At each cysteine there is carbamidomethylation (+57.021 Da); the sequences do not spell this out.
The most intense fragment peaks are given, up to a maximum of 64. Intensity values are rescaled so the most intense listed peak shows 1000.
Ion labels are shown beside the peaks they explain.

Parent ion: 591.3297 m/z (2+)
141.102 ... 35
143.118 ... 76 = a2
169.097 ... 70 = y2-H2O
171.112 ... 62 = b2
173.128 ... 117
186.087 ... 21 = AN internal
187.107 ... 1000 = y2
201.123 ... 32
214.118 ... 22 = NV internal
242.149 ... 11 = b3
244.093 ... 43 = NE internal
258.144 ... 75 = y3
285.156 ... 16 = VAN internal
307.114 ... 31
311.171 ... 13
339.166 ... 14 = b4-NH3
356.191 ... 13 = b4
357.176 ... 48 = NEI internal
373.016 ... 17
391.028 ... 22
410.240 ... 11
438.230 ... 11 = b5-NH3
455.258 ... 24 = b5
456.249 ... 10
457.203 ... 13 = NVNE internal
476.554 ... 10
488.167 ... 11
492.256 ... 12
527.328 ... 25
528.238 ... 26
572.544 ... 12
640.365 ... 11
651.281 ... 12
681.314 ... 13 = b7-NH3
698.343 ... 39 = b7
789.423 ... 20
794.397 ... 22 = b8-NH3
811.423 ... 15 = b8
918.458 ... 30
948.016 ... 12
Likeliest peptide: AVANVNEIIAPA
Confidence: 0.99
Mods: none
Elemental formula: C52H88N14O17
Monoisotopic mass: 1180.6452 Da
Matched intensity: 78%
Backbone bonds with an ion: 8 of 11
Specificity: one end was not made by the enzyme

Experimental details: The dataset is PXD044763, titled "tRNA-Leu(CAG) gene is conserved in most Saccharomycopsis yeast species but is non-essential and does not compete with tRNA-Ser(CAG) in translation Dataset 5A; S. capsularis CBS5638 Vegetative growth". Origin (species): Saccharomycopsis capsularis. Experimental condition: strain: CBS5638; material: cells; time: 3 days (vegetative growth); medium: YPD agar. Enzyme used for proteolysis: trypsin. The instrument in this experiment was Q Exactive. Note that fragments of known charge are reported as if singly charged.